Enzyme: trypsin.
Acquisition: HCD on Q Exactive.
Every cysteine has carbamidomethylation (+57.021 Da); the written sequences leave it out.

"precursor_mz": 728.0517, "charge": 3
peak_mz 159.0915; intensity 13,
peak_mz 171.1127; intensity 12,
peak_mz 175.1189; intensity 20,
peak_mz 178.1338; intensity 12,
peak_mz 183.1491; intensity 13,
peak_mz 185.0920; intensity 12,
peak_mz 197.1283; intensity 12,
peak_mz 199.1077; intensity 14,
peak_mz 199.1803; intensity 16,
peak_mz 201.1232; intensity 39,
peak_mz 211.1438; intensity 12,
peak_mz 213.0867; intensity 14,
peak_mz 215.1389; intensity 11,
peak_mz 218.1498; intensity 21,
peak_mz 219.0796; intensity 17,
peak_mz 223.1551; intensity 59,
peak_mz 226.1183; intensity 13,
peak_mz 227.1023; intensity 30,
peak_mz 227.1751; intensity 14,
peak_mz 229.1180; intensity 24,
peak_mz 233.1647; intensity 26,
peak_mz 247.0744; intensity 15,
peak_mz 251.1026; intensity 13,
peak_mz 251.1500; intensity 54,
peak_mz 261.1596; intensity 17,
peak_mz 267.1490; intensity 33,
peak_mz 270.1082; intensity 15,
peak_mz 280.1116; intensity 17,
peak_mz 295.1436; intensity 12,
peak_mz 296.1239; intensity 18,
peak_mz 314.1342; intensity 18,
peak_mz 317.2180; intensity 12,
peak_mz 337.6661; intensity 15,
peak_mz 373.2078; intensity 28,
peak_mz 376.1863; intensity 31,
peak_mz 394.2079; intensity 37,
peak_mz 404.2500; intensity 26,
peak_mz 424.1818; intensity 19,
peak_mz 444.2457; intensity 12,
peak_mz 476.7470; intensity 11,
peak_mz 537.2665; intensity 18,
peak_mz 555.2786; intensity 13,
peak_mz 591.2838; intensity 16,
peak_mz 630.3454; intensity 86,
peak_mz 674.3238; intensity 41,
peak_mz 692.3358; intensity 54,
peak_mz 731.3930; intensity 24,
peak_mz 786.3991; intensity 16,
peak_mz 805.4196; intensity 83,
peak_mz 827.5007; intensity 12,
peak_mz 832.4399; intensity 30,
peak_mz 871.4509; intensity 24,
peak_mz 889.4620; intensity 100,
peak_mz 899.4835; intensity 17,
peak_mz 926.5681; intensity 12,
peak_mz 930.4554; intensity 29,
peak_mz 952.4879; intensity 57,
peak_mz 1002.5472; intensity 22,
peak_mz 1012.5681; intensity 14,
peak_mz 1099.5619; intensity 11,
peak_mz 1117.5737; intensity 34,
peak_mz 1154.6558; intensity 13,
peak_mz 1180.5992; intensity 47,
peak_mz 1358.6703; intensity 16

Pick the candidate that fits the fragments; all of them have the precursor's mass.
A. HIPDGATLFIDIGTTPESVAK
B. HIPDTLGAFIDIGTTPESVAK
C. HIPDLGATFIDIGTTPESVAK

(A)

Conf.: very strong, 99%
Labelled peaks: y9 889.46 | y6 630.35 | b8 805.42 | a2 223.16 | b9 952.49 | b2 251.15 | b7 692.34 | b11 1180.60 | b7-H2O 674.32 | y2-NH3 201.12 | b8-H2O(2+) 394.21 | y11 1117.57 | y5(2+) 267.15 | int. FID 376.19 | y8 832.44 | int. PE 227.10 | int. IGTT 373.21 | int. LF-CO 233.16 | y4 404.25 | int. ID 229.12 | y9-H2O 871.45 | y7 731.39 | y10 1002.55 | y2 218.15 | int. PES 314.13 | int. PES-H2O 296.12 | int. LF 261.16 | b6 591.28 | int. PDG 270.11 | b7-H2O(2+) 337.67 | int. TP 199.11 | int. PD 213.09 | int. IP-CO 183.15 | int. PDGATL 555.28 | int. IG 171.11 | y3 317.22 | int. PD-CO 185.09 | int. IP 211.14 | int. TL-H2O 197.13 | y11-H2O 1099.56 | b9(2+) 476.75 | int. TL 215.14